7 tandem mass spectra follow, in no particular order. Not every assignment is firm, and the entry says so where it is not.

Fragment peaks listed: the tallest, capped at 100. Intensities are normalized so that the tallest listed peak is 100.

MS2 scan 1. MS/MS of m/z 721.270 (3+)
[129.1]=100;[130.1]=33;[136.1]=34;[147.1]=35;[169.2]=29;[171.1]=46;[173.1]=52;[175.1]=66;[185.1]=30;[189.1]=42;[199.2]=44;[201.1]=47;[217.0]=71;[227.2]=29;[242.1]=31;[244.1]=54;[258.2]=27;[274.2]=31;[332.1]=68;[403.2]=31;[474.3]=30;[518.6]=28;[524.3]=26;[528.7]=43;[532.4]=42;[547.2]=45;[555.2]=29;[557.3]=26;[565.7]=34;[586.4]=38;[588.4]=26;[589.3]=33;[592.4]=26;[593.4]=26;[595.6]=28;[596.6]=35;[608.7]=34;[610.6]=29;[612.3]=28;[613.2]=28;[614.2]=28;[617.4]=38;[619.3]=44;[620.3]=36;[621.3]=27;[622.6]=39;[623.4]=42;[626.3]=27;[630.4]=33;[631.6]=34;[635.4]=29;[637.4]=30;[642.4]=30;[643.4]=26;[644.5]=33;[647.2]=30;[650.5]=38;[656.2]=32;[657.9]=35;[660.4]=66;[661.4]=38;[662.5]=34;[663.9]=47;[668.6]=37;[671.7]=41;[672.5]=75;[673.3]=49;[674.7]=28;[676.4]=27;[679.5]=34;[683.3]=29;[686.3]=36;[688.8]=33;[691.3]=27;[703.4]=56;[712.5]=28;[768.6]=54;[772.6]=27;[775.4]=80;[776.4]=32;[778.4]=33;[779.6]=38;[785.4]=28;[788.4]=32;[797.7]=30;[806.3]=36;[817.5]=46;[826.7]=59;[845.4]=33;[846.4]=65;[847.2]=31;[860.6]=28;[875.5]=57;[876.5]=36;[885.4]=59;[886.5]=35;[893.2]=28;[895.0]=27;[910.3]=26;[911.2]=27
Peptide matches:
#1 TDDVS[Phospho]EKT[Phospho]S[Phospho]LADQEEVR, probability 98%
Chemical formula: C77H131N22O44P3
Backbone bonds with an ion: 9 of 16
Precursor neutral mass: 2160.788 Da
Peak assignments: y1 +R at 175.1, y2 +V at 274.2, y3 +E at 403.2, y5 +QE at 660.4, y6 +D at 775.4, y7 +A at 846.4, b2 +TD at 217.0, b3 +D at 332.1, b8++ at 518.6, a2 at 189.1, parent-H3PO4+++ at 688.8, y6 iso1 at 776.4, y7 iso1 at 847.2

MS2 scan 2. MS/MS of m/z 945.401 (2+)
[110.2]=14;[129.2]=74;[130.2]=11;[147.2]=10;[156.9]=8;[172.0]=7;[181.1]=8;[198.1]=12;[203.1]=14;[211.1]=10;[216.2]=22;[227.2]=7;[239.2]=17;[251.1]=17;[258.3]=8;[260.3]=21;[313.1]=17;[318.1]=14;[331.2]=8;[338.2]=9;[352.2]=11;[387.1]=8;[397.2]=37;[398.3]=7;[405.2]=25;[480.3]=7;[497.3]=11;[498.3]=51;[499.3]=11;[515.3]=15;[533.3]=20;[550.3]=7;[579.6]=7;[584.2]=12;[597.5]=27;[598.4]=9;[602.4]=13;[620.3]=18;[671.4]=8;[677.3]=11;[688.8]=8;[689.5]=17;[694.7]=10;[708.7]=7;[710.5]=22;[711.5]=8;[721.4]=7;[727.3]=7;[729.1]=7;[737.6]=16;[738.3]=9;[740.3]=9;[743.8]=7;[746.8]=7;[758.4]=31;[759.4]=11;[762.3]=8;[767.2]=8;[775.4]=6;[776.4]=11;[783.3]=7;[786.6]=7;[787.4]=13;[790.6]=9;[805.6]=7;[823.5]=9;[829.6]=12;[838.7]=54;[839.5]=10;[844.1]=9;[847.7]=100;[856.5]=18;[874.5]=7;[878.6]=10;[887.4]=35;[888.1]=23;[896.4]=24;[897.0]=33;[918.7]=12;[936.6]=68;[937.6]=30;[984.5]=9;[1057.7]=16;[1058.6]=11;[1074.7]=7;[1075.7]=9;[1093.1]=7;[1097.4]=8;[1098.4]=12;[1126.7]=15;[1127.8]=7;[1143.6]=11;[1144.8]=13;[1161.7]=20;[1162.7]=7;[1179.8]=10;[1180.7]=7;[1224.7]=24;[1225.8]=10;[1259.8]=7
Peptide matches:
#1 SDDSKSS[Phospho]S[Phospho]PELVTHLK, probability 85%
#2 SDDSKS[Phospho]SS[Phospho]PELVTHLK, probability 15%
Chemical formula: C72H122N20O35P2
Backbone bonds with an ion: 12 of 15
Precursor neutral mass: 1888.787 Da
Peak assignments (first sequence): y1 +K at 147.2, y2 +L at 260.3, y3 +H at 397.2, y4 +T at 498.3, y5 +V at 597.5, y6 +L at 710.5, y7 +E at 839.5, b2 +SD at 203.1, b3 +D at 318.1, b4 +S at 405.2, b5 +K at 533.3, b6 +S at 620.3, y1-H2O at 129.2, y4-H2O at 480.3, b4-H2O at 387.1, b5-H2O at 515.3, b6-H2O at 602.4, b15-H3PO4++ at 823.5, imm(H) at 110.2, y3 iso1 at 398.3, y4 iso1 at 499.3, y5 iso1 at 598.4, y6 iso1 at 711.5

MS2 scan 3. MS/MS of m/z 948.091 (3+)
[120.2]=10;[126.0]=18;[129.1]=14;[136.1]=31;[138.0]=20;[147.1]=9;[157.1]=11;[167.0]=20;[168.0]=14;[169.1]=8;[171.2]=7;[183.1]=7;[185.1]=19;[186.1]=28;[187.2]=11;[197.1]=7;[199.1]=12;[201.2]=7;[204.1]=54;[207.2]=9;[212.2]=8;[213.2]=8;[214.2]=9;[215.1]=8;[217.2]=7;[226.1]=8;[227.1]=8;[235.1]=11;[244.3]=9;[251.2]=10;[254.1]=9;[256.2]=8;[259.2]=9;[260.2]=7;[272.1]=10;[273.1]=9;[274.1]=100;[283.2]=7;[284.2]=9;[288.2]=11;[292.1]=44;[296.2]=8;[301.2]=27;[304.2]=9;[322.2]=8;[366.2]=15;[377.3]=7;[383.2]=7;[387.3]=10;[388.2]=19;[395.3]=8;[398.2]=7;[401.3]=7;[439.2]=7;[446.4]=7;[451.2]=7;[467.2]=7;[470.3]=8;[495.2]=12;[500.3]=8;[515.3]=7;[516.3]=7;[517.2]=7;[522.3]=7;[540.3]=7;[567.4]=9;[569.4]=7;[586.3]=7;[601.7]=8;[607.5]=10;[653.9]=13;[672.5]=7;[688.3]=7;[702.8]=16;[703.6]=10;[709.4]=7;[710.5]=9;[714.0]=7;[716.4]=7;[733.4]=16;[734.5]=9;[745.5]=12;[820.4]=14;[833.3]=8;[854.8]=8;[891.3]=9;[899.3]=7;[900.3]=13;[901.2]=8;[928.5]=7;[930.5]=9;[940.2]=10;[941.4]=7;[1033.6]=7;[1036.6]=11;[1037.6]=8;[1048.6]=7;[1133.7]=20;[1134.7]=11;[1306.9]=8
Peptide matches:
#1 AYSYFASSSPPLS[Phospho]PSSPSESPTFSPGK, probability 35%
#2 AYSYFASSS[Phospho]PPLSPSSPSESPTFSPGK, probability 30%
#3 AYSYFASSSPPLSPSS[Phospho]PSESPTFSPGK, probability 15%
#4 AYSYFAS[Phospho]SSPPLSPSSPSESPTFSPGK, probability 10%
Precursor neutral mass: 2841.251 Da
Peak assignments (first sequence): y1 +K at 147.1, y2 +G at 204.1, y3 +P at 301.2, y4 +S at 388.2, y7 +PTF at 733.4, y8 +S at 820.4, y10 +SE at 1036.6, y11 +P at 1133.7, y11++ at 567.4, y14++ +PSS at 702.8, y18++ at 940.2, b2 +AY at 235.1, b3 +S at 322.2, y1-H2O at 129.1, y2-H2O at 186.1, y3-H2O at 283.2, y3-NH3 at 284.2, y5-H2O at 517.2, y7-NH3 at 716.4, b2-H2O at 217.2, b3-H2O at 304.2, b4-H2O at 467.2, a2 at 207.2, imm(F) at 120.2, imm(Y) at 136.1, y7 iso1 at 734.5, y10 iso1 at 1037.6, y11 iso1 at 1134.7

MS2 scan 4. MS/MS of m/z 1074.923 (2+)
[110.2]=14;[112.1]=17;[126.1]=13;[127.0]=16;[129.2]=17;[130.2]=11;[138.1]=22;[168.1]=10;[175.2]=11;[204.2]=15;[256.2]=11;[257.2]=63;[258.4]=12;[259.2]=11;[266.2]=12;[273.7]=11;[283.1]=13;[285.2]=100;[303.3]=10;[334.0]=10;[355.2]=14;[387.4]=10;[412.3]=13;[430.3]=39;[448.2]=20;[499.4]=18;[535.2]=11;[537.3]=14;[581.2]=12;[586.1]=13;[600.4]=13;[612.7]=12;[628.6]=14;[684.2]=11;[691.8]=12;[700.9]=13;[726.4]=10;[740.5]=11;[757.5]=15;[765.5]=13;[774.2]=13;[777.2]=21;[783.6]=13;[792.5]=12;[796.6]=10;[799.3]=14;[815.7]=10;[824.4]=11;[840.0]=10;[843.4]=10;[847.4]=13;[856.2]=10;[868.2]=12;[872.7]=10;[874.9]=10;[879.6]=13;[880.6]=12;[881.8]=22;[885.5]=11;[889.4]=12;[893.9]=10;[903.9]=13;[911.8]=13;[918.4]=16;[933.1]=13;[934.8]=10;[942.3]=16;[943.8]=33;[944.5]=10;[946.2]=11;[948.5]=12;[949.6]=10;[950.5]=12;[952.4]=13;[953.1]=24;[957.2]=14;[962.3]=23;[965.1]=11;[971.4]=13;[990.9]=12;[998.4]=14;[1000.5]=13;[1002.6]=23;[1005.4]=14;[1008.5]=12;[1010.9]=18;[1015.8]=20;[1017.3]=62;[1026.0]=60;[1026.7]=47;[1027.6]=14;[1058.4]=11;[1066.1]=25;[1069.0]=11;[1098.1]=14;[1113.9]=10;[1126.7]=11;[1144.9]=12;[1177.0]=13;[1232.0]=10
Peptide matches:
#1 HFYSS[Phospho]SESEEEEESHKK, probability 60%
#2 HFYS[Phospho]SSESEEEEESHKK, probability 15%
#3 HFYSSS[Phospho]ESEEEEESHKK, probability 15%
Precursor neutral mass: 2147.831 Da
Peak assignments (first sequence): y3 +HKK at 412.3, y4 +S at 499.4, y6 +EE at 757.5, y15++ at 933.1, b2 +HF at 285.2, b3 +Y at 448.2, b4 +S at 535.2, b7 +S[Phospho]SE at 918.4, b8 +S at 1005.4, y1-H2O at 129.2, y6-NH3 at 740.5, b3-H2O at 430.3, b5-H2O at 684.2, a2 at 257.2, parent-H3PO4++ at 1026.0, parent-H2O++ at 1066.1

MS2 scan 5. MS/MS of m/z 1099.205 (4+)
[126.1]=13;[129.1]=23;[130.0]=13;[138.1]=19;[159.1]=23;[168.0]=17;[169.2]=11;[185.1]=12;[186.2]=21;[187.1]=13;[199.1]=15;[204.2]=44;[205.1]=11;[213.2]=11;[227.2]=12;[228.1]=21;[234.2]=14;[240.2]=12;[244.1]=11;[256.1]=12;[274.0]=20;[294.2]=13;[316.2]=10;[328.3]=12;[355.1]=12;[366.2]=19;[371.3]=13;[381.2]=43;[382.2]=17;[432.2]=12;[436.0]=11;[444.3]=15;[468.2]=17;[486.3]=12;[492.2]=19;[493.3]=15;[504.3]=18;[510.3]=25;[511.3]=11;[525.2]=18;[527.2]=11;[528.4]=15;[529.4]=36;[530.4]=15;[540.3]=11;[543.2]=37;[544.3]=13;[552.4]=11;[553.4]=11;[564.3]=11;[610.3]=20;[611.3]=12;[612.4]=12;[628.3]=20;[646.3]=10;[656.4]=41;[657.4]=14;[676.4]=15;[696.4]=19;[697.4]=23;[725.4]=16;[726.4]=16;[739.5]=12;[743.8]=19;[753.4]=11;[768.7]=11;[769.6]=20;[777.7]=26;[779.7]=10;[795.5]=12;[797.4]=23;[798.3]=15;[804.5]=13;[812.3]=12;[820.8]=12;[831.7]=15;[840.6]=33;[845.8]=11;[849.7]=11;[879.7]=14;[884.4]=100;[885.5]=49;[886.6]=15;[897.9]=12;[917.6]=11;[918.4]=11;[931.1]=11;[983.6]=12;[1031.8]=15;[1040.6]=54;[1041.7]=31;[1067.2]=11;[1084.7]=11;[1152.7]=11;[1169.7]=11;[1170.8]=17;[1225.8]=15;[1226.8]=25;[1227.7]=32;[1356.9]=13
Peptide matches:
#1 ETGTDGILAGS[Phospho]QEHDPGQGSSS[Phospho]PEQAGSPTEGEGVSTWESFK, probability 15%
#2 ETGTDGILAGSQEHDPGQGSS[Phospho]S[Phospho]PEQAGSPTEGEGVSTWESFK, probability 15%
#3 ETGTDGILAGSQEHDPGQGS[Phospho]SS[Phospho]PEQAGSPTEGEGVSTWESFK, probability 15%
#4 ETGTDGILAGSQEHDPGQGSSS[Phospho]PEQAGS[Phospho]PTEGEGVSTWESFK, probability 10%
Precursor neutral mass: 4392.791 Da
Peak assignments (first sequence): y2 +FK at 294.2, y3 +S at 381.2, y4 +E at 510.3, y5 +W at 696.4, y6 +T at 797.4, y7 +S at 884.4, y8 +V at 983.6, y9 +G at 1040.6, y1-H2O at 129.1, b6-H2O at 543.2, imm(W) at 159.1, y4 iso1 at 511.3, b6-H2O iso1 at 544.3, y6 iso1 at 798.3, y7 iso1 at 885.5, y9 iso1 at 1041.7

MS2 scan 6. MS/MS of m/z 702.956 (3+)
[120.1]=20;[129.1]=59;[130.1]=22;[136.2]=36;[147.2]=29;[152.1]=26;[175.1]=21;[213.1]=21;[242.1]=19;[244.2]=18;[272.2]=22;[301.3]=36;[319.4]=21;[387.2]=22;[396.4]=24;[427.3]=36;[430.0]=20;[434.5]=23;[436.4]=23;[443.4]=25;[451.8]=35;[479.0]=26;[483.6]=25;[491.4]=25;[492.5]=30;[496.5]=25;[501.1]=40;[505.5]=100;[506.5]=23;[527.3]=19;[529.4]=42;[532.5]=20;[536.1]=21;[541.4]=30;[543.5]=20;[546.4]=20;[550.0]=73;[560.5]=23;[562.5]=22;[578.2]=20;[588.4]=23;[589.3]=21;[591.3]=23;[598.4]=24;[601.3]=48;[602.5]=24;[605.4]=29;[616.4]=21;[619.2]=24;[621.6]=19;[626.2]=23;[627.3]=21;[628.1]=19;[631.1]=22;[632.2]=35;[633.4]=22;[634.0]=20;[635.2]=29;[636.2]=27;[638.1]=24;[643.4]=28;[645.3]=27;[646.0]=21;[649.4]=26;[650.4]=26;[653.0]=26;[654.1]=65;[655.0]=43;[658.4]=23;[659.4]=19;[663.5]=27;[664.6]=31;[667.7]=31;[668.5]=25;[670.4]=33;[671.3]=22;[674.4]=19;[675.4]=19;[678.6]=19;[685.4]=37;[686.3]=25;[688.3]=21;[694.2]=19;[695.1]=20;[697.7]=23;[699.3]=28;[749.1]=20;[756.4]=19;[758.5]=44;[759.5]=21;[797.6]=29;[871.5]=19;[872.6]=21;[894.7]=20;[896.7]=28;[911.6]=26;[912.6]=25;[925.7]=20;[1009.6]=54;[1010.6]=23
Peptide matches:
#1 KSHS[Phospho]S[Phospho]PSLNPDTS[Phospho]PITAK, probability 20%
#2 KSHS[Phospho]S[Phospho]PSLNPDT[Phospho]SPITAK, probability 15%
#3 KS[Phospho]HSS[Phospho]PSLNPDTS[Phospho]PITAK, probability 15%
#4 KS[Phospho]HSS[Phospho]PSLNPDT[Phospho]SPITAK, probability 15%
Precursor neutral mass: 2105.846 Da
Peak assignments (first sequence): y1 +K at 147.2, y3 +TA at 319.4, y5 +PI at 529.4, y7 +TS[Phospho] at 797.6, y9 +PD at 1009.6, y9++ at 505.5, y10++ +N at 562.5, y11++ +L at 619.2, b7 at 871.5, b9++ +LN at 550.0, y1-H2O at 129.1, b9-H3PO4++ at 501.1, b16-H3PO4++ at 896.7, y6-H3PO4 or b10++ at 598.4, parent-H3PO4+++ at 670.4, y9 iso1 at 1010.6

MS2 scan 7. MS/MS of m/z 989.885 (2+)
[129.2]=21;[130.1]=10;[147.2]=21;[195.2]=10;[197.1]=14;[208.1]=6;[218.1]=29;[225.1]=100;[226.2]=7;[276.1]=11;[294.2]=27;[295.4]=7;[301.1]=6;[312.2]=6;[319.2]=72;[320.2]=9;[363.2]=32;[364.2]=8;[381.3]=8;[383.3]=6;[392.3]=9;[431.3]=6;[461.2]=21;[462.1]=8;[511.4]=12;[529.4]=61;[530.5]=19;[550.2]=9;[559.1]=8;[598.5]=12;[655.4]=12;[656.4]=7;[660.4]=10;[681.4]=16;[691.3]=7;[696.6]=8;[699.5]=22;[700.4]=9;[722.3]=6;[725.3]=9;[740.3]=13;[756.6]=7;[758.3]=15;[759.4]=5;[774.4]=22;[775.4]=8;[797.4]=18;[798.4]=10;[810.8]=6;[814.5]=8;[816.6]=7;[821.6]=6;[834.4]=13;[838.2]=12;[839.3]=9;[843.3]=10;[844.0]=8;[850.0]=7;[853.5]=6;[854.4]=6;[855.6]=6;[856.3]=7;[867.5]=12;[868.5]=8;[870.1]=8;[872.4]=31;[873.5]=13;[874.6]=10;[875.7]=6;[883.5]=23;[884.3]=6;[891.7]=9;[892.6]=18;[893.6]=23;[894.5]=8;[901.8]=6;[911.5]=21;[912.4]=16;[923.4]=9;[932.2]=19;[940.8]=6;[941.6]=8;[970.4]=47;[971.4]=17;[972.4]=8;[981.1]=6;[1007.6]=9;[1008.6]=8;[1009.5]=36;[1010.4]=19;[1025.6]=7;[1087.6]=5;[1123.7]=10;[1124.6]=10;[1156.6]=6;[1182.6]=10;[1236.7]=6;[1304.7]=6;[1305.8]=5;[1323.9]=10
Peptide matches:
#1 SHS[Phospho]S[Phospho]PSLNPDTS[Phospho]PITAK, probability 70%
#2 SHSS[Phospho]PS[Phospho]LNPDTS[Phospho]PITAK, probability 20%
Precursor neutral mass: 1977.755 Da
Peak assignments (first sequence): y1 +K at 147.2, y2 +A at 218.1, y3 +T at 319.2, y5 +PI at 529.4, y7 +TS[Phospho] at 797.4, y8 +D at 912.4, y9 +P at 1009.5, y11 +LN at 1236.7, b2 +SH at 225.1, b3 +S[Phospho] at 392.3, b4 +S[Phospho] at 559.1, b7 +PSL at 856.3, b8 +N at 970.4, b10 +PD at 1182.6, y1-H2O at 129.2, y3-H2O at 301.1, y7-H3PO4 at 699.5, y8-H3PO4 at 814.5, y9-H3PO4 at 911.5, y10-H3PO4 at 1025.6, b2-NH3 at 208.1, b3-H3PO4 at 294.2, b4-H3PO4 at 461.2, b7-H3PO4 at 758.3, b7-H2O at 838.2, b8-H3PO4 at 872.4, a2 at 197.1, b13-H3PO4++ or b6-H2O at 725.3, b4-H3PO4 iso1 at 462.1, y5 iso1 at 530.5, y7-H3PO4 iso1 at 700.4, b7-H3PO4 iso1 at 759.4, y7 iso1 at 798.4, b8-H3PO4 iso1 at 873.5, b8 iso1 at 971.4, y9 iso1 at 1010.4

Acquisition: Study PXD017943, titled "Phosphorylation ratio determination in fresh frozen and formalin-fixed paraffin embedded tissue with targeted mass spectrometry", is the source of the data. Sample species: Homo sapiens. Analysis was carried out on Orbitrap Fusion Lumos. Fragments were measured at unit resolution, so match them within 0.5 m/z.